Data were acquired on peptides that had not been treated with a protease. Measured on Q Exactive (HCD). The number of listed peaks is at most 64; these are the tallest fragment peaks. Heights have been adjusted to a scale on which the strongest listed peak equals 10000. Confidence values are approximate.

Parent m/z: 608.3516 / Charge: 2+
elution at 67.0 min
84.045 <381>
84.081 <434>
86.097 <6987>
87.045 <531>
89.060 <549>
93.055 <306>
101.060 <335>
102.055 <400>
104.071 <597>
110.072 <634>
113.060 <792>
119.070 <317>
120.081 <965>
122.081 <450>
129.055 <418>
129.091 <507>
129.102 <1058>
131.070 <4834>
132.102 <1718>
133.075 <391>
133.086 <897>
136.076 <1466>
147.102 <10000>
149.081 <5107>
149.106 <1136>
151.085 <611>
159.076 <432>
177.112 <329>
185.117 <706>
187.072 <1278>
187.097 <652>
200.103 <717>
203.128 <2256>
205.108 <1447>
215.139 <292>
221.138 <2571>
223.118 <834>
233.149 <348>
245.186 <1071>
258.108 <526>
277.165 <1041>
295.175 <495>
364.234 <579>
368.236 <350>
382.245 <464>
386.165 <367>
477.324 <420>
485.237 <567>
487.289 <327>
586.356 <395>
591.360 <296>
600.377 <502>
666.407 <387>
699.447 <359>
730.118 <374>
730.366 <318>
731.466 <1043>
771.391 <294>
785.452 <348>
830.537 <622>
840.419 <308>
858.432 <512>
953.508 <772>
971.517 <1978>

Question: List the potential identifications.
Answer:
- GEAQVGKTSLIL: 0.99

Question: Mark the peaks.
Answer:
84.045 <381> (imm(E-H2O))
84.081 <434> (imm(K-NH3))
86.097 <6987> (imm(L/I))
87.045 <531> (n/a)
89.060 <549> (n/a)
93.055 <306> (n/a)
101.060 <335> (n/a)
102.055 <400> (imm(E))
104.071 <597> (n/a)
110.072 <634> (n/a)
113.060 <792> (n/a)
119.070 <317> (n/a)
120.081 <965> (n/a)
122.081 <450> (n/a)
129.055 <418> (n/a)
129.091 <507> (n/a)
129.102 <1058> (n/a)
131.070 <4834> (n/a)
132.102 <1718> (y1)
133.075 <391> (n/a)
133.086 <897> (n/a)
136.076 <1466> (n/a)
147.102 <10000> (n/a)
149.081 <5107> (n/a)
149.106 <1136> (n/a)
151.085 <611> (n/a)
159.076 <432> (a2)
177.112 <329> (n/a)
185.117 <706> (n/a)
187.072 <1278> (b2)
187.097 <652> (n/a)
200.103 <717> (n/a)
203.128 <2256> (n/a)
205.108 <1447> (n/a)
215.139 <292> (n/a)
221.138 <2571> (n/a)
223.118 <834> (n/a)
233.149 <348> (n/a)
245.186 <1071> (y2)
258.108 <526> (b3)
277.165 <1041> (n/a)
295.175 <495> (n/a)
364.234 <579> (n/a)
368.236 <350> (n/a)
382.245 <464> (n/a)
386.165 <367> (b4)
477.324 <420> (n/a)
485.237 <567> (b5)
487.289 <327> (n/a)
586.356 <395> (n/a)
591.360 <296> (n/a)
600.377 <502> (n/a)
666.407 <387> (n/a)
699.447 <359> (n/a)
730.118 <374> (n/a)
730.366 <318> (n/a)
731.466 <1043> (y7)
771.391 <294> (n/a)
785.452 <348> (n/a)
830.537 <622> (y8)
840.419 <308> (b9-H2O)
858.432 <512> (b9)
953.508 <772> (b10-H2O)
971.517 <1978> (b10)

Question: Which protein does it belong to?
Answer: Mitochondrial Rho GTPase 2 (RHOT2, Q8IXI1), residues 11 to 22.

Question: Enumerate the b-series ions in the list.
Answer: b2, b3, b4, b5, b9 and b10.